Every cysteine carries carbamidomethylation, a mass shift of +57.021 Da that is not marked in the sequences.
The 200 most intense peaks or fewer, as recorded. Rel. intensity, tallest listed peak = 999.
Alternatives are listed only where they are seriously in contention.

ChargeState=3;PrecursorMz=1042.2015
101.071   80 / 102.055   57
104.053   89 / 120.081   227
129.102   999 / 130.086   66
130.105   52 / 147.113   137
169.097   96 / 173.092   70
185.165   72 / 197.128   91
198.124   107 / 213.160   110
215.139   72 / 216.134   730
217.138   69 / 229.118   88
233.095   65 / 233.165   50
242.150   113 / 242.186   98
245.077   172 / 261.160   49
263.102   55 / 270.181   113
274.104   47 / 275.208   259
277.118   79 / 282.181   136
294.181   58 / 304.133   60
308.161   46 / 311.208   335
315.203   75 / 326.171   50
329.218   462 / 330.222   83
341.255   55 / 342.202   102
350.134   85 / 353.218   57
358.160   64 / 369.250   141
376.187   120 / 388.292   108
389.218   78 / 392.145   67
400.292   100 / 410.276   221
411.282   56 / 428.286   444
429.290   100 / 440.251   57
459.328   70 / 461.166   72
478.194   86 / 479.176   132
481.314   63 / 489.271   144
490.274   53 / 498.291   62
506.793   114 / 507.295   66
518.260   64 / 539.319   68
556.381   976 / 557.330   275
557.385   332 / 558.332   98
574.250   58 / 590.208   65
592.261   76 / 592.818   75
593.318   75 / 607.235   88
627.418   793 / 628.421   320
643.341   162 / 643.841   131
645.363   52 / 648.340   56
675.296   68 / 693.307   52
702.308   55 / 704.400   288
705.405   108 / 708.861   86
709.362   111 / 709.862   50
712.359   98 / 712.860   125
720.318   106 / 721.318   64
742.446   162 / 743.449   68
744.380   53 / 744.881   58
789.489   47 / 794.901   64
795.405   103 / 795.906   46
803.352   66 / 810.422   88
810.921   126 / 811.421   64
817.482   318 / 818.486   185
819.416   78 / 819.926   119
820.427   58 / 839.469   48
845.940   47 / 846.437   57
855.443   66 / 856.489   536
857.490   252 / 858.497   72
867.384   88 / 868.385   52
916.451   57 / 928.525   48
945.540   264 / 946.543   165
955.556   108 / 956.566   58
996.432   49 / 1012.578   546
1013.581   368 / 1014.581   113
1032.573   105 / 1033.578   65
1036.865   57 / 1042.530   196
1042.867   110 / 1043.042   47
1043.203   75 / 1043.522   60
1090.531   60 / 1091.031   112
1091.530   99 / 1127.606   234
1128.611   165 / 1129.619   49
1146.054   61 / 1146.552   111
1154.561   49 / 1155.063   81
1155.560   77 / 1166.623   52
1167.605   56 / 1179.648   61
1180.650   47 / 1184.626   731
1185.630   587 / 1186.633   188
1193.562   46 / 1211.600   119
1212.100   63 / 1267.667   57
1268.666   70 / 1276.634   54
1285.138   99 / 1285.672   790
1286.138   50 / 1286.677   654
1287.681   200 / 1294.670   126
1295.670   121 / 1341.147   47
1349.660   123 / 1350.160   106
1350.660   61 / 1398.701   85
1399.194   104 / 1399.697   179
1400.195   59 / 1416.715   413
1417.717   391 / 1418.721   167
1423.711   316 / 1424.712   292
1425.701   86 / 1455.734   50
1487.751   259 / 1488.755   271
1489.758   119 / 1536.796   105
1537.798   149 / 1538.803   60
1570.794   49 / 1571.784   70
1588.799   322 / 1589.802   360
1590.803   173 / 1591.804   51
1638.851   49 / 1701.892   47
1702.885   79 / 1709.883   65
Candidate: SKIVEFLQSFDEITAMTGDGVNDAPALKK (99%)
Mods: none | Calculated monoisotopic mass: 3123.5798 Da | Precursor error: +0.9 ppm | Bonds covered: 27 of 28 | Protein match: Sarcoplasmic/endoplasmic reticulum calcium ATPase 2 (ATP2A2, P16615) | Location: 684-712 | Order not fixed by the main ion series: S1-K2
What each peak is:
101.071	immonium Q
102.055	immonium E
104.053	immonium M
120.081	immonium F
129.102	y(1)-H2O
130.086	y(1)-NH3
130.105	y(1)-H2O M+1
147.113	y(1)
169.097	AP internal
173.092	TA internal
185.165	IV-CO internal
197.128	IT-H2O internal
198.124	b(2)-H2O
213.160	IV internal
215.139	IT internal
216.134	b(2)
217.138	b(2) M+1
229.118	VE internal
233.095	MT internal
233.165	FL-CO internal
242.150	LQ internal
242.186	KI internal
245.077	DE internal
261.160	FL internal
263.102	FD internal
270.181	y(5)-NH3^2
274.104	TGD internal
275.208	y(2)
277.118	EF internal
282.181	PAL internal
304.133	TAM internal
311.208	b(3)-H2O
329.218	b(3)
330.222	b(3) M+1
341.255	KIV internal
342.202	IVE internal
350.134	SFD internal
353.218	APAL internal
358.160	DEI internal
376.187	VEF internal
388.292	y(3)
389.218	FLQ internal
392.145	FDE internal
400.292	a(4)
410.276	b(4)-H2O
411.282	b(4)-H2O M+1
428.286	b(4)
429.290	b(4) M+1
459.328	y(4)
478.194	QSFD internal
479.176	SFDE internal
489.271	IVEF internal
490.274	IVEF internal M+1
506.793	y(10)^2
507.295	y(10)^2 M+1
518.260	EFLQ internal
539.319	b(5)-H2O
556.381	y(5)
557.330	b(5)
557.385	y(5) M+1
558.332	b(5) M+1
592.818	y(12)^2
593.318	y(12)^2 M+1
627.418	y(6)
628.421	y(6) M+1
643.341	y(13)^2
643.841	y(13)^2 M+1
704.400	b(6)
705.405	b(6) M+1
708.861	y(14)^2
709.362	y(14)^2 M+1
709.862	y(14)^2 M+2
712.359	b(12)^2
712.860	b(12)^2 M+1
742.446	y(7)
743.449	y(7) M+1
744.380	y(15)^2
744.881	y(15)^2 M+1
789.489	a(7)
794.901	y(16)^2
795.405	y(16)^2 M+1
795.906	y(16)^2 M+2
810.422	b(14)-H2O^2
810.921	b(14)-H2O^2 M+1
811.421	b(14)-H2O^2 M+2
817.482	b(7)
818.486	b(7) M+1
839.469	y(8)-NH3
845.940	b(15)-H2O^2
846.437	b(15)-NH3^2
856.489	y(8)
857.490	y(8) M+1
858.497	y(8) M+2
945.540	b(8)
946.543	b(8) M+1
955.556	y(9)
956.566	y(9) M+1
1012.578	y(10)
1013.581	y(10) M+1
1014.581	y(10) M+2
1032.573	b(9)
1033.578	b(9) M+1
1090.531	y(21)^2
1091.031	y(21)^2 M+1
1091.530	y(21)^2 M+2
1127.606	y(11)
1128.611	y(11) M+1
1129.619	y(11) M+2
1146.054	y(22)-NH3^2
1146.552	y(22)-NH3^2 M+1
1154.561	y(22)^2
1155.063	y(22)^2 M+1
1155.560	y(22)^2 M+2
1166.623	y(12)-H2O
1167.605	y(12)-NH3
1179.648	b(10)
1180.650	b(10) M+1
1184.626	y(12)
1185.630	y(12) M+1
1186.633	y(12) M+2
1267.667	y(13)-H2O
1268.666	y(13)-H2O M+1
1285.672	y(13)
1286.677	y(13) M+1
1287.681	y(13) M+2
1294.670	b(11)
1295.670	b(11) M+1
1398.701	y(26)^2
1399.194	y(26)^2 M+1
1399.697	y(26)^2 M+2
1400.195	y(26)^2 M+3
1416.715	y(14)
1417.717	y(14) M+1
1418.721	y(14) M+2
1423.711	b(12)
1424.712	b(12) M+1
1487.751	y(15)
1488.755	y(15) M+1
1489.758	y(15) M+2
1536.796	b(13)
1537.798	b(13) M+1
1538.803	b(13) M+2
1570.794	y(16)-H2O
1571.784	y(16)-NH3
1588.799	y(16)
1589.802	y(16) M+1
1590.803	y(16) M+2
1591.804	y(16) M+3
1701.892	y(17)
1702.885	y(17) M+1

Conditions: Species of origin: Homo sapiens. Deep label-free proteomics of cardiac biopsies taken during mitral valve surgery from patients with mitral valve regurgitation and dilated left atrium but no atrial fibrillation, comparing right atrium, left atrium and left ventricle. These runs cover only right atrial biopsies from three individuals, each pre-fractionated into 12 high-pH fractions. Experimental condition: material: right atrium biopsy; clinical group: mitral valve regurgitation; fraction: 5. The peptides result from digestion with trypsin. The instrument was Q Exactive, and the fragmentation method was HCD.